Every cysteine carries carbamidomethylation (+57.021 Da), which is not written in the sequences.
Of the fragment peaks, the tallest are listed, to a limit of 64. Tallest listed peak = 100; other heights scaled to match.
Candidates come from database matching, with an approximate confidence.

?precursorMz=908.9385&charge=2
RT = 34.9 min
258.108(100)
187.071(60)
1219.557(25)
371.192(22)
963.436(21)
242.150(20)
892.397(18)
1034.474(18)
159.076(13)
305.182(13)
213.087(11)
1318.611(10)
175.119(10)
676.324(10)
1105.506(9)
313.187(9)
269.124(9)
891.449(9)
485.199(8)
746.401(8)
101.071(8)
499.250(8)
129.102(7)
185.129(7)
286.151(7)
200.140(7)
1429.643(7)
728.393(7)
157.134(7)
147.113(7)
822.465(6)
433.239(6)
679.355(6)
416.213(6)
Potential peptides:
- DAALQVNAAATDNEQSAK 99%
PTMs: none
Formula: C73H121N23O31
Theoretical neutral mass: 1815.8599 Da
Matched intensity: 84%
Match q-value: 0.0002
Observed mass: 1815.862 Da
Residues the ladder does not order: D1-A2, T11-D12, N13-E14, S16-A17
Annotation: 101.071 Q immonium | 129.102 y1-H2O | 147.113 y1 | 157.134 internal-AL-CO | 159.076 a2 | 185.129 internal-AL | 187.071 b2 | 200.140 y2-H2O | 242.150 internal-LQ | 258.108 b3 | 305.182 y3 | 313.187 internal-ALQ | 371.192 b4 | 416.213 y4-NH3 | 433.239 y4 | 499.250 b5 | 676.324 y6 | 892.397 y8 | 963.436 y9 | 1034.474 y10 | 1105.506 y11 | 1219.557 y12 | 1318.611 y13 | 1429.643 y14-NH3

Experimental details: Taxonomy: Synechococcus elongatus PCC 7942 = FACHB-805. The sample: strain: PCC 7942; material: isolated thylakoid membranes; genotype: wild type; medium: BG11; treatment: growth light (40 µmol photons m-2 s-1); time: 14 days. Protein digestion was performed with trypsin. Instrument: Q Exactive.